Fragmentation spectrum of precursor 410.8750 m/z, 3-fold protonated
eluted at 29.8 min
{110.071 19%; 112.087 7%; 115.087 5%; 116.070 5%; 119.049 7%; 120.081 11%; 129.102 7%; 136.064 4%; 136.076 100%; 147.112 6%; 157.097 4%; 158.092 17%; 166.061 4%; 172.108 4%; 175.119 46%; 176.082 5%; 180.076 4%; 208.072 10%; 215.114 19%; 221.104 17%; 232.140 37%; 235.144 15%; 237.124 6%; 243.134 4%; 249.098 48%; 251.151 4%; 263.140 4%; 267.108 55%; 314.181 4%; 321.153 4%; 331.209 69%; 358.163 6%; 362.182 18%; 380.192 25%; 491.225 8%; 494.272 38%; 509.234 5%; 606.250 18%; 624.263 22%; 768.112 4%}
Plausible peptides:
1. EHLEDIYVGR [confident]
Modified residues: none
Theoretical neutral mass: 1229.6041 Da
Precursor mass error: -0.7 ppm
Backbone bonds with an ion: 8 of 9
Observed mass: 1229.603 Da
Residues whose order the peaks leave open: E1-H2
What each peak is: 136.076 imm(Y); 331.209 y3; 267.108 b2; 249.098 b2-H2O; 175.119 y1; 494.272 y4; 232.140 y2; 380.192 b3; 624.263 b5; 110.071 imm(H); 215.114 y2-NH3; 362.182 b3-H2O; 606.250 b5-H2O; 158.092 y1-NH3; 235.144 internal-YV-CO; 491.225 b4-H2O; 112.087 imm(R-NH3); 129.102 internal-VG-CO; 358.163 internal-LED; 509.234 b4; 314.181 y3-NH3; 251.151 internal-HL; 243.134 internal-LE; 157.097 internal-VG; 263.140 internal-YV

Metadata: Recorded for this sample: run type: standard. Dissociation method: HCD. Source: synthetic peptides.